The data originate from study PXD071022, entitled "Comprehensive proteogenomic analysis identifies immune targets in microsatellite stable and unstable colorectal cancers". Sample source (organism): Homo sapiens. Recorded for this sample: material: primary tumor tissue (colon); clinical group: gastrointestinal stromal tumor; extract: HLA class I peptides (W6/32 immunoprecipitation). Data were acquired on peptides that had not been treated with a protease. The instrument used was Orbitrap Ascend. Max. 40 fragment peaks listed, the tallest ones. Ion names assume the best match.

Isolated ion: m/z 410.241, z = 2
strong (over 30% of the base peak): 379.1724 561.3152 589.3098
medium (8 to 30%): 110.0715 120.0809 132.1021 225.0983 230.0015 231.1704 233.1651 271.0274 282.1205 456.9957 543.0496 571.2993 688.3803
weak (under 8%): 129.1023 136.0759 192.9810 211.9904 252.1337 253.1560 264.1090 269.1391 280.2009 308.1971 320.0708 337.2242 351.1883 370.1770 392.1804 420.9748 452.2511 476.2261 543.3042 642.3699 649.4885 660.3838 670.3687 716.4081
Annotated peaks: b(6) (589.31), a(6) (561.32), b(4) (379.17), b(6)-H2O (571.30), b(7) (688.38), y(2) (231.17), y(1) (132.10), b(2) (225.10), b(3) (282.12), imm(H) (110.07), a(7) (660.38), b(7)-H2O (670.37), b(5) (476.23), internal PPI (308.20), internal GPP (252.13), b(3)-H2O (264.11)
Peptide candidates:
- HSGPPIVI, probability 99%
Elemental formula: C38H62N10O10; Calculated mass: 818.4650 Da; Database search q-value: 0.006; Taxon: Homo sapiens; Measured neutral mass: 818.467 Da; Residues the ladder does not order: H1-S2